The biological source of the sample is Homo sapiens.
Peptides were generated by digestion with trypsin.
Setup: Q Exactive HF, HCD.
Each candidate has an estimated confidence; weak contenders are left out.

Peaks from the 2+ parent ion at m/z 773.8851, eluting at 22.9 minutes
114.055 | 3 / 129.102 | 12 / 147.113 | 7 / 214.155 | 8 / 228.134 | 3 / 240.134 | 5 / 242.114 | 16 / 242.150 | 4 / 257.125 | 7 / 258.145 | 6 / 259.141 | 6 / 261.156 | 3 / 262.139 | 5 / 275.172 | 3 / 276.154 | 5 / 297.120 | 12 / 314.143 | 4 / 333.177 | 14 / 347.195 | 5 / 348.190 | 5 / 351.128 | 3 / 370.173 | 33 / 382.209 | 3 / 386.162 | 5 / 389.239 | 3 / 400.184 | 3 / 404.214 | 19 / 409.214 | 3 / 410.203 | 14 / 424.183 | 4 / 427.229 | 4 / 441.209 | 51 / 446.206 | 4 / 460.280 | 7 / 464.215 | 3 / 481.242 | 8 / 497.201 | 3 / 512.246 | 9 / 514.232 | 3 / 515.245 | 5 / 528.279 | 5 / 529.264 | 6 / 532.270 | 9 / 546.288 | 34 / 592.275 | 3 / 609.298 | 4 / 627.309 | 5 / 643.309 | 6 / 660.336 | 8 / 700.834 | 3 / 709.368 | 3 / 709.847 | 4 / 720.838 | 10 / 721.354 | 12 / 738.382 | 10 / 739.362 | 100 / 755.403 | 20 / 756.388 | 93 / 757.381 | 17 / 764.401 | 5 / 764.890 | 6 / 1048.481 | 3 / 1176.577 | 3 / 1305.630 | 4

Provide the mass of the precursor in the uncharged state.
1545.756 Da = 2 × (m/z − 1.00728).

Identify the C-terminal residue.
K = lysine.

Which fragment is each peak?
129.102 (y(1)-H2O) | 147.113 (y(1)) | 214.155 (a(2)) | 242.150 (b(2)) | 258.145 (y(2)-NH3) | 275.172 (y(2)) | 515.245 (EEKQ internal) | 700.834 (b(11)(2+)) | 709.847 (y(11)(2+)) | 739.362 (b(6)-H2O) | 757.381 (b(6)) | 764.890 (precursor-H2O(2+)) | 1048.481 (y(8)) | 1176.577 (y(9)) | 1305.630 (y(10))

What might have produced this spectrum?
[Carbamidomethyl]-ALEKEEEEEKQK 85%

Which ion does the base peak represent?
m/z 739.362: b(6)-H2O, the first 6 residues (ALEKEE), charge 1+ after loss of water.